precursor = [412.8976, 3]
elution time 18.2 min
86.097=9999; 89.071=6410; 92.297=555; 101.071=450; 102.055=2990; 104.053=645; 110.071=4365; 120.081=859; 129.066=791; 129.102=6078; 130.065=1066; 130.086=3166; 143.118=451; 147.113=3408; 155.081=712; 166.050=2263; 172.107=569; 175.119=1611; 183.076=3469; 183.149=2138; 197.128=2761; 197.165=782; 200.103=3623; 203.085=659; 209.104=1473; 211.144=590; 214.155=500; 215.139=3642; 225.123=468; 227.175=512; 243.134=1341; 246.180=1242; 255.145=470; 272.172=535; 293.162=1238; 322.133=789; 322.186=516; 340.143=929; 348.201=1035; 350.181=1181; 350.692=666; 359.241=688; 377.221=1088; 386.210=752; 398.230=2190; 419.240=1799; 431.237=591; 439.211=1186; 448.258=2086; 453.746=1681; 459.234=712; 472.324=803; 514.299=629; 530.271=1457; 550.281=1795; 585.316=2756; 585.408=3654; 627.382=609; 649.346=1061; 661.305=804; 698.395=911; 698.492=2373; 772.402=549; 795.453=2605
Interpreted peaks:
147.113 y1
246.180 y2
377.221 y3
448.258 y4
585.316 y5
293.162 y5 2+
698.395 y6
795.453 y7
398.230 y7 2+
200.103 b2
129.102 y1-H2O
130.086 y1-NH3
453.746 y8-H2O 2+
183.076 b2-NH3
772.402 b7-NH3
386.210 b7-H2O 2+
172.107 a2
183.149 int(PL-CO)
203.085 int(AM)
209.104 int(HA)
211.144 int(PL)
215.139 int(IE-CO)
225.123 int(IE-H2O)
243.134 int(IE)
322.186 int(LHA)
340.143 int(HAM)
348.201 int(PLH)
419.240 int(PLHA)
439.211 int(HAMV)
550.281 int(PLHAM)
649.346 int(PLHAMV)
86.097 imm(L/I)
101.071 imm(Q)
102.055 imm(E)
104.053 imm(M)
110.071 imm(H)
Best candidate: AQIEPLHAMVK (99%)
Theoretical neutral mass: 1235.6696 Da
Precursor mass error: +1.1 ppm
Backbone bonds with an ion: 8 of 10
Precursor neutral mass: 1235.671 Da
Residues the ladder does not order: A1-Q2, I3-E4

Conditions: The peptides result from digestion with trypsin. Fragment ions were generated by HCD.